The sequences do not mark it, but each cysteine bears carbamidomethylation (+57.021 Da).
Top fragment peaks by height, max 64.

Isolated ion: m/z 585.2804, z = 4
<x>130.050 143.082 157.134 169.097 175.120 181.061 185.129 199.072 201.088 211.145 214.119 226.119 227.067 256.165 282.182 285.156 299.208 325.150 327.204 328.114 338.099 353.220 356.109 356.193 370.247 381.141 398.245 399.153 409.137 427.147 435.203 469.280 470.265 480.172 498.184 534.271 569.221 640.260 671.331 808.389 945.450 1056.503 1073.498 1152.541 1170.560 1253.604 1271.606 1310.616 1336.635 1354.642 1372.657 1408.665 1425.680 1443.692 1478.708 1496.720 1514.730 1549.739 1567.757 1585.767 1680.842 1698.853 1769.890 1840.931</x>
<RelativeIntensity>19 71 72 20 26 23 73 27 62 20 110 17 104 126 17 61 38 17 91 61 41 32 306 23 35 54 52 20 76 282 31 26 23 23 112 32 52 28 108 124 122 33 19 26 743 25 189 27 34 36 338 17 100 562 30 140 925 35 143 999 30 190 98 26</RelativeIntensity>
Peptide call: (-17.03)-QDEAAAALAAATTPQHHHVMER, 0.99
Modified residues: cyclisation to pyroglutamate on the N-terminus | Calculated mass: 2337.0920 Da | Share of listed intensity explained: 92% | Cleavages seen: 19 of 21 | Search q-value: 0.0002 | Source protein: Moesin/ezrin/radixin homolog 1 (LOC113501302, A0A7E5WBV4) | Observed mass: 2337.092 Da
Assigned peaks: 143.082 is int AA | 157.134 is int AL-CO | 175.120 is y1 | 185.129 is int AL | 199.072 is a2 | 201.088 is int EA | 214.119 is int AAA | 226.119 is int PQ | 227.067 is b2 | 256.165 is int AAL | 285.156 is int AAAA | 327.204 is int AAAL | 328.114 is a3 | 338.099 is b3-H2O | 356.109 is b3 | 399.153 is a4 | 409.137 is b4-H2O | 427.147 is b4 | 435.203 is y3 | 480.172 is b5-H2O | 498.184 is b5 | 534.271 is y4 | 569.221 is b6 | 640.260 is b7 | 671.331 is y5 | 808.389 is y6 | 945.450 is y7 | 1073.498 is y8 | 1152.541 is y9-H2O | 1170.560 is y9 | 1253.604 is y10-H2O | 1271.606 is y10 | 1354.642 is y11-H2O | 1372.657 is y11 | 1425.680 is y12-H2O | 1443.692 is y12 | 1496.720 is y13-H2O | 1514.730 is y13 | 1567.757 is y14-H2O | 1585.767 is y14 | 1680.842 is y15-H2O | 1698.853 is y15 | 1769.890 is y16 | 1840.931 is y17

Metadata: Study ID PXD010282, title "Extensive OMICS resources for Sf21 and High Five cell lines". The study's record names Spodoptera frugiperda and Trichoplusia ni. Sample details: strain: High Five; material: cells; extract: tryptic peptides, high pH reversed-phase prefractionated; method: MaxQuant Andromeda peak list, HCD FTMS. Digestion: trypsin. Fragment m/z values are singly charged equivalents where a charge could be assigned, and as recorded otherwise.